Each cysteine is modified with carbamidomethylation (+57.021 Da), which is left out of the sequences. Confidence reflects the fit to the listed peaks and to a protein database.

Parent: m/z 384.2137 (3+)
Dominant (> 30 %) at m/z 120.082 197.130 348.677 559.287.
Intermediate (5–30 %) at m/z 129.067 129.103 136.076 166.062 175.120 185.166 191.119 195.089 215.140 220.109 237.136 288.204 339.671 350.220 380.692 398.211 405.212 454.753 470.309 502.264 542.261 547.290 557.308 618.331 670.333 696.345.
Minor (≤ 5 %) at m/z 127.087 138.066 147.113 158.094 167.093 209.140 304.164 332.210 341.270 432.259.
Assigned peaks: y5 = 559.287 | y6(2+) = 348.677 | y1 = 175.120 | y4 = 502.264 | y6 = 696.345 | int(VH) = 237.136 | int(HG) = 195.089 | y7(2+) = 398.211 | a2 = 215.140 | int(LVH) = 350.220 | y5-NH3 = 542.261 | y8(2+) = 454.753 | y3 = 405.212 | y6-H2O(2+) = 339.671 | y2 = 304.164 | int(VH-CO) = 209.140 | int(HG-CO) = 167.093 | y1-NH3 = 158.094
Candidate: EILVHGPTER (near certain)
Mods: none | Bonds covered: 8 of 9 | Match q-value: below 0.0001 | Precursor neutral mass: 1149.619 Da | Order taken from the database: E1-I2

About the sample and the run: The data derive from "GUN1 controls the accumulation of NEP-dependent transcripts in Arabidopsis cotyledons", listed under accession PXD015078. The sample was obtained from Arabidopsis thaliana. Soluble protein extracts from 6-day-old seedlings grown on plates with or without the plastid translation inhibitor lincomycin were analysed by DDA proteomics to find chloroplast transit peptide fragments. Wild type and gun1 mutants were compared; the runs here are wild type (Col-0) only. The proteins were cleaved with trypsin. Spectra from Q Exactive.